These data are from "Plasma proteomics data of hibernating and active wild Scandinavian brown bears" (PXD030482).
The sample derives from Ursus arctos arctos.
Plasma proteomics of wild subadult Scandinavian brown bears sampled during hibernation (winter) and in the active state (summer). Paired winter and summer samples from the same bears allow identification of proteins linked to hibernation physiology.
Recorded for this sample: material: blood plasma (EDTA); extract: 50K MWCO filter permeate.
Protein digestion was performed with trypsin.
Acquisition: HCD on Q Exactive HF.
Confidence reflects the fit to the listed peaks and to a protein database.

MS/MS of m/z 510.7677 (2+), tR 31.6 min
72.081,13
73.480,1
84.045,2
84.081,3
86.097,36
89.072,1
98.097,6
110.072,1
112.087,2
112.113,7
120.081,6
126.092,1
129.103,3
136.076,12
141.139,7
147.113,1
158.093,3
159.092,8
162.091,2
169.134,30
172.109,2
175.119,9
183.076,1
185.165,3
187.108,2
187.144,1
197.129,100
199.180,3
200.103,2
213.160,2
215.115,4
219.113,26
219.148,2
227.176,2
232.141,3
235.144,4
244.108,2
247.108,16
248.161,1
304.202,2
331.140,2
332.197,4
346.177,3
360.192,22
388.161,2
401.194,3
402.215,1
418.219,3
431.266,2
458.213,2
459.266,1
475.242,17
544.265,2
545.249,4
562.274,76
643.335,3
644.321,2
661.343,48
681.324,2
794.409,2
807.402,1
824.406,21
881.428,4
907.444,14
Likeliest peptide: [Delta:H(2)C(2)]-IGYVSGWGR (very likely)
Modified residues: an acetaldehyde adduct on the N-terminus
Theoretical neutral mass: 1019.5189 Da
Share of listed intensity explained: 78%
Bond coverage: 8 of 8
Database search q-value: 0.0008
Order not shown by the fragments: none
Ions assigned:
175.12	y(1) +R
232.14	y(2) +G
418.22	y(3) +W
475.24	y(4) +G
562.27	y(5) +S
661.34	y(6) +V
824.41	y(7) +Y
881.43	y(8) +G
197.13	b(2) +[Delta:H(2)C(2)]-IG
360.19	b(3) +Y
459.27	b(4) +V
158.09	y(1)-NH3
215.12	y(2)-NH3
401.19	y(3)-NH3
458.21	y(4)-NH3
544.27	y(5)-H2O
545.25	y(5)-NH3
643.34	y(6)-H2O
644.32	y(6)-NH3
112.11	a(1)
169.13	a(2)
332.20	a(3)
431.27	a(4)
187.11	int VS
244.11	int GW
331.14	int SGW
388.16	int SGWG
72.08	imm(V)
86.10	imm(L/I)
112.09	imm(R-NH3)
136.08	imm(Y)
159.09	imm(W)